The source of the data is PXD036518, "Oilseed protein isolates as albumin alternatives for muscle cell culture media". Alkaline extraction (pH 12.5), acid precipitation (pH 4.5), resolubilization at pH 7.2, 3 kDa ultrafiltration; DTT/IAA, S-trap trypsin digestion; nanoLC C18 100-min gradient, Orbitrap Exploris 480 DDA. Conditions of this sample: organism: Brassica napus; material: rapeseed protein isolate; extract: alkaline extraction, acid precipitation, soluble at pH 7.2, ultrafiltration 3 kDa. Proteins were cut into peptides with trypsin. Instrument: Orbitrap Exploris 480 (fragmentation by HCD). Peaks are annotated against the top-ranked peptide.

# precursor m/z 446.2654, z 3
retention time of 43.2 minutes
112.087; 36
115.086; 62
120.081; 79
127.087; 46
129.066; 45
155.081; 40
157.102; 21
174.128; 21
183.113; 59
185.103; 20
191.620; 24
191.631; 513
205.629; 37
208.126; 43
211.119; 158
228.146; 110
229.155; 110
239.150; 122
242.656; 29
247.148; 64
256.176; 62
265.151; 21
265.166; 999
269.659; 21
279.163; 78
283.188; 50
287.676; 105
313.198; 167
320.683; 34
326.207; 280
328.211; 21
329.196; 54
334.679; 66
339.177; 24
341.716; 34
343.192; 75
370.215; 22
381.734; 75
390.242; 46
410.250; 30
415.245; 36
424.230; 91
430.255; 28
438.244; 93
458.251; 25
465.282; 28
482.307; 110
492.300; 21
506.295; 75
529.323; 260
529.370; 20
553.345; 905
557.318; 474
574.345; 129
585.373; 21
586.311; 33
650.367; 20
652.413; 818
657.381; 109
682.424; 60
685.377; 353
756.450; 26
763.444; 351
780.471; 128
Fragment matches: 112.09 is immonium R-NH3, 120.08 is b2-NH3 2+, 127.09 is internal GP-CO, 155.08 is internal GP, 157.10 is b3 2+, 205.63 is b4 2+, 228.15 is internal AR, 229.16 is y2, 239.15 is b2-NH3, 256.18 is b2, 279.16 is b5 2+, 313.20 is b3, 326.21 is y3, 334.68 is b6-NH3 2+, 343.19 is b6 2+, 410.25 is b4, 458.25 is internal RGPF, 465.28 is y4-NH3, 482.31 is y4, 506.30 is b9 2+, 529.32 is a5, 553.35 is y5, 557.32 is b5, 652.41 is y6, 657.38 is a6, 685.38 is b6, 763.44 is y7-NH3, 780.47 is y7
Leading candidate: VRGPFQVARPPL (confidence 0.50); or VRGPFQVARPPI (confidence 0.50)
I/L variants: identical fragment masses.